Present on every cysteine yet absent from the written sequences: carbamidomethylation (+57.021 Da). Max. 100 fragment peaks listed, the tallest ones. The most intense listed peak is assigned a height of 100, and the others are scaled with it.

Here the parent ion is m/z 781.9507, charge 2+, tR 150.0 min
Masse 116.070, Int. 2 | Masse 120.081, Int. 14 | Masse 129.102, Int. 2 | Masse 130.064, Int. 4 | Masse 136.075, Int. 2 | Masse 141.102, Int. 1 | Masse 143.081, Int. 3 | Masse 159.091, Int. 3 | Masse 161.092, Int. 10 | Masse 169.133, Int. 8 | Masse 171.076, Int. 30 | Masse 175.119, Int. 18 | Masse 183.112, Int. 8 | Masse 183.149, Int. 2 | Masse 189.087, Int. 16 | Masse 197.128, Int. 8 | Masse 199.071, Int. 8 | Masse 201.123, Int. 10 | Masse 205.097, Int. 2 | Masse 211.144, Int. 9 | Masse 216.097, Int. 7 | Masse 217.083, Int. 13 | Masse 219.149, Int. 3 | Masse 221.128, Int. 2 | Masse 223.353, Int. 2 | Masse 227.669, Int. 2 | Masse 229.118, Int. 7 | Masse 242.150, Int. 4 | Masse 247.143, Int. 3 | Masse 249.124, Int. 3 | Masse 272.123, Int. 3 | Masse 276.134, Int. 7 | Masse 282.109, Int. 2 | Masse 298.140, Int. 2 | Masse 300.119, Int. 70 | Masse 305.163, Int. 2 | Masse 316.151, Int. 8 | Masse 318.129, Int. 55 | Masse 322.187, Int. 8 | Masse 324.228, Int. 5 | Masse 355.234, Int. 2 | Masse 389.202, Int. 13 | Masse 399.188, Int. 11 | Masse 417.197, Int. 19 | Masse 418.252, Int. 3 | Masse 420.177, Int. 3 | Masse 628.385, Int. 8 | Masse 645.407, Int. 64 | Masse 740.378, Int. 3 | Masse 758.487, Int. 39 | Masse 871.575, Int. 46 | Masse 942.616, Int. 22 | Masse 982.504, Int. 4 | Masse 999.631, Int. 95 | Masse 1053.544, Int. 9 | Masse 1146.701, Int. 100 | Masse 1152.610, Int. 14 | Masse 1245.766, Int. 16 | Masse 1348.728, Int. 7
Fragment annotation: immonium F 120.081; a2 161.092; b2-H2O 171.076; y1 175.119; LP-CO internal 183.149; b2 189.087; SE-H2O internal 199.071; EV-CO internal 201.123; FG internal 205.097; LP internal 211.144; SE internal 217.083; VF-CO internal 219.149; EV internal 229.118; GAL internal 242.150; VF internal 247.143; FGA internal 276.134; SEV-H2O internal 298.140; b3-H2O 300.119; y2-NH3 305.163; SEV internal 316.151; b3 318.129; y2 322.187; LLP internal 324.228; GALL internal 355.234; a4 389.202; b4-H2O 399.188; b4 417.197; y5-NH3 628.385; y5 645.407; y6 758.487; y7 871.575; y8 942.616; y9 999.631; y10 1146.701; y11 1245.766
Possible sequences:
#1 TSEVFGALLPLIFR, likely, 75%
#2 TSEVFGALLPLLFR, unlikely, 20%
The sequence fits with Ile and with Leu.
Precursor neutral mass: 1561.887 Da

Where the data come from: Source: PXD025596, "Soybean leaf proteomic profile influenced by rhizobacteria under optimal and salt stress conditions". The biological material was derived from Glycine max. The proteins had been digested by trypsin. The instrument used was Q Exactive HF.